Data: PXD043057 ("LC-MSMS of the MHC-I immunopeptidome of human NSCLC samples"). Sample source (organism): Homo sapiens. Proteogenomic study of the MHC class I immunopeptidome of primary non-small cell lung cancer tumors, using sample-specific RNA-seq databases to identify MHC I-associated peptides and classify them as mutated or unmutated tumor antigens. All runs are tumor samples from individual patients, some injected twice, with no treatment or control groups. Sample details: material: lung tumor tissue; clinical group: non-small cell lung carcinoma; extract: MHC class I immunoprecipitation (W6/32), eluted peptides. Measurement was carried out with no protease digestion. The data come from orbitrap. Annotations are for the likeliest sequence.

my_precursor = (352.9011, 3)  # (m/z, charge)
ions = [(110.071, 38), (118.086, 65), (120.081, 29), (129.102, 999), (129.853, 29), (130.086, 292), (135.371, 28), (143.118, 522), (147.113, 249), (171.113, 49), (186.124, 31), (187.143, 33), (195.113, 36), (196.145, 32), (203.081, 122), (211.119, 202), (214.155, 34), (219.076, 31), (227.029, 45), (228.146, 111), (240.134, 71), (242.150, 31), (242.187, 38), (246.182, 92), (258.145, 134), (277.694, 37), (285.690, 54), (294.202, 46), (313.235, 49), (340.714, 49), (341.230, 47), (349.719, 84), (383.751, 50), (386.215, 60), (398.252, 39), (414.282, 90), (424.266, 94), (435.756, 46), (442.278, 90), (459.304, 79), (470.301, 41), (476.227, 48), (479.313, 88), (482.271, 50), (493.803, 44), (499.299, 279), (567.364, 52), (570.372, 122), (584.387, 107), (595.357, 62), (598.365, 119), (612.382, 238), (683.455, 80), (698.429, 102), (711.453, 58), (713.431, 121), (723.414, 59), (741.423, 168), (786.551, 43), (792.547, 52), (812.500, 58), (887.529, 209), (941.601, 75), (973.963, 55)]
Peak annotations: 118.086 y1 +V; 246.182 y2 +K; 228.146 b2 +AR; 341.230 b3 +L; 442.278 b4 +T; 570.372 b5 +K; 285.690 b5^2+; 698.429 b6 +Q; 349.719 b6^2+; 211.119 b2-17; 424.266 b4-18; 340.714 b6-18^2+; 313.235 a3; 414.282 a4
Peptide: ARLTKQLKV (99%)
Modified residues: none
Formula: C47H89N15O12
Share of listed intensity explained: 19%
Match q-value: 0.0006
Stretches of unproven order: A1-R2